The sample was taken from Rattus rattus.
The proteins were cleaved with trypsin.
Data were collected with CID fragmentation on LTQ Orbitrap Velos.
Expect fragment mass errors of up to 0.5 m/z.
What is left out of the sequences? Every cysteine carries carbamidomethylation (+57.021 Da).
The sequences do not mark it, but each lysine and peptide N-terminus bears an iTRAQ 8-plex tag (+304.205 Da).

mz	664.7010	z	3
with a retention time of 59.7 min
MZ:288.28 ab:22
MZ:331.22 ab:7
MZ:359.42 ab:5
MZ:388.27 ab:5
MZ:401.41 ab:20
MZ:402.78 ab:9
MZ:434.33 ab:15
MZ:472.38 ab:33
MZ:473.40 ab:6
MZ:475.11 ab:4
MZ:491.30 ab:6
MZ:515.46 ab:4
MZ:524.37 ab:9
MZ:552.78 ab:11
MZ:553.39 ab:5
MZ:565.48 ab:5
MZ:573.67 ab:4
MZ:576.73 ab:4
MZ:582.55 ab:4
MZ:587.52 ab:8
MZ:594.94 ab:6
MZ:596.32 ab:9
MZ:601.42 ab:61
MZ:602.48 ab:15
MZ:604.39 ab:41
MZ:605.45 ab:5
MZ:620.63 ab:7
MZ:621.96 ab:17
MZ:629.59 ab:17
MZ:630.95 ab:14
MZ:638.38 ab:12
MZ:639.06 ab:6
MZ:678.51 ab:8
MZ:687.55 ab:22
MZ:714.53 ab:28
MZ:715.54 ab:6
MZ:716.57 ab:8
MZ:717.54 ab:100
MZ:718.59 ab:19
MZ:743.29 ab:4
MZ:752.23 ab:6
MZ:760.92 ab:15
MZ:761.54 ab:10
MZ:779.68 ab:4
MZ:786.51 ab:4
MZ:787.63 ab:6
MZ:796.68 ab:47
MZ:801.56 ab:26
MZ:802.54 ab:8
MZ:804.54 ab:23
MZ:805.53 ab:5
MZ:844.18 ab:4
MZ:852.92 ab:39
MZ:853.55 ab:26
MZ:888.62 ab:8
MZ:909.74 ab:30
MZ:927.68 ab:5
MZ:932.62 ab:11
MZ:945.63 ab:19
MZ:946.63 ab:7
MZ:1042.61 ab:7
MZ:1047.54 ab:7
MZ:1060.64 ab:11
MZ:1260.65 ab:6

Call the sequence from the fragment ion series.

The precursor's neutral mass is 1991.081 Da, given m/z 664.7010 and charge 3+.

From the C-terminus, the y series, with water plus one proton (19.018) as its origin:
y2 288.28: +269.26 = a gap that may be L/I + R (this step gives no order)
y3 401.41: +113.13 = L/I
y4 472.38: +70.97 = A
y5 601.42: +129.04 = E
y6 714.53: +113.11 = L/I
y7 801.56: +87.03 = S
y8 888.62: +87.06 = S
y9 945.63: +57.01 = G
y10 1060.64: +115.01 = D
Beyond the last y ion, up to the whole peptide (MH+): 931.45 = a gap (residues unknown)

For the b series, read from the N-terminus and start from a proton (1.007):
b1 434.33: +433.32 = E with the terminal +304.21
b2 491.30: +56.97 = G
b3 604.39: +113.09 = L/I
b4 717.54: +113.15 = L/I
b5 804.54: +87.00 = S
b6 932.62: +128.08 = Q
b7 1047.54: +114.92 = D

Together the steps give EGLLSQDGSSLEAL[269.26], with each open stretch written as its mass. L stands for leucine or isoleucine, which have the same mass.

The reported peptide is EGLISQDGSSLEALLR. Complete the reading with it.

LR accounts for the 269.26 gap (calc. 269.185).
Its calculated mass is 1991.084 Da, and the precursor gives 1991.081.

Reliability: 99%
Assigned peaks:
288.28,y2+
401.41,y3+
472.38,y4+
601.42,y5+
714.53,y6+
801.56,y7+
888.62,y8+
945.63,y9+
1060.64,y10+
594.94,y11++
638.38,y12++
434.33,b1+
491.30,b2+
604.39,b3+
717.54,b4+
804.54,b5+
402.78,b5++
932.62,b6+
1047.54,b7+
524.37,b7++
552.78,b8++
596.32,b9++
760.92,b12++
796.68,b13++
852.92,b14++
909.74,b15++
1042.61,y10-H2O+
629.59,y12-H2O++
786.51,b5-H2O+
630.95,b10-H2O++
687.55,b11-H2O++
844.18,b14-H2O++
602.48,y5+ iso1
605.45,b3+ iso1
715.54,y6+ iso1
718.59,b4+ iso1
802.54,y7+ iso1
805.53,b5+ iso1
946.63,y9+ iso1